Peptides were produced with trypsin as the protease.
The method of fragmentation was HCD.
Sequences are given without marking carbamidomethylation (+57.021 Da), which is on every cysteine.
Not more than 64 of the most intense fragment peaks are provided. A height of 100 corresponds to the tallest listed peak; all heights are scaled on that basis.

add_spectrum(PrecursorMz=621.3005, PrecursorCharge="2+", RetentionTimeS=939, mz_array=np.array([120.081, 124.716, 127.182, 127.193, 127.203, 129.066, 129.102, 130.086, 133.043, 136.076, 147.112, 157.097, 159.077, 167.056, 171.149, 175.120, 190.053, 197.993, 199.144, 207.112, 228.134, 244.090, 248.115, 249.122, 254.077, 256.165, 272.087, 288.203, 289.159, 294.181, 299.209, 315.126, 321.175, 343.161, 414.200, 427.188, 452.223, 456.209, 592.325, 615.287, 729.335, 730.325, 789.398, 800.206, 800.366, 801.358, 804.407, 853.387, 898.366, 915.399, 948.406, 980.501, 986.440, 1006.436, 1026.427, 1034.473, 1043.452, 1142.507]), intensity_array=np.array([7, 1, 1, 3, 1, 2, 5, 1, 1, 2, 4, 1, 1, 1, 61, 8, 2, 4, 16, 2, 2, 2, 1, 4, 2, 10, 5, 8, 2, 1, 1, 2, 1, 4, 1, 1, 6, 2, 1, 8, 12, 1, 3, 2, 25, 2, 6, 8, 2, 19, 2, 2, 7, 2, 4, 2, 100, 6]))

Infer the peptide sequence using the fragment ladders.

The precursor at m/z 621.3005, charge 2+, has a neutral mass of 1240.586 Da.

y ladder, starting at 19.018 for water plus a proton, read from the C-terminus:
y1 175.120: +156.102 = R
y2 289.159: +114.039 = N
y3 452.223: +163.064 = Y
y4 615.287: +163.064 = Y
y5 729.335: +114.048 = N
y6 800.366: +71.031 = A
y7 915.399: +115.033 = D
y8 986.440: +71.041 = A
y9 1043.452: +57.012 = G
y10 1142.507: +99.055 = V
Delta (MH+ - last y): 99.09 = V

b ladder, read from the N-terminal end, beginning with a proton (1.007):
b2 199.144: +198.137 = a gap consistent with V + V
b3 256.165: +57.021 = G

The matching peptide is VVGADANYYNR; 1240.584 Da is its calculated mass.

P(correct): 99%
Peak identities:
m/z 129.07: internal GA
m/z 129.10: internal VG-28
m/z 136.08: Y immonium
m/z 157.10: internal VG
m/z 171.15: a2
m/z 175.12: y1
m/z 199.14: b2
m/z 228.13: internal VGA
m/z 244.09: internal GAD
m/z 256.17: b3
m/z 289.16: y2
m/z 343.16: internal VGAD
m/z 452.22: y3
m/z 615.29: y4
m/z 729.34: y5
m/z 800.37: y6
m/z 898.37: y7-17
m/z 915.40: y7
m/z 986.44: y8
m/z 1026.43: y9-17
m/z 1043.45: y9
m/z 1142.51: y10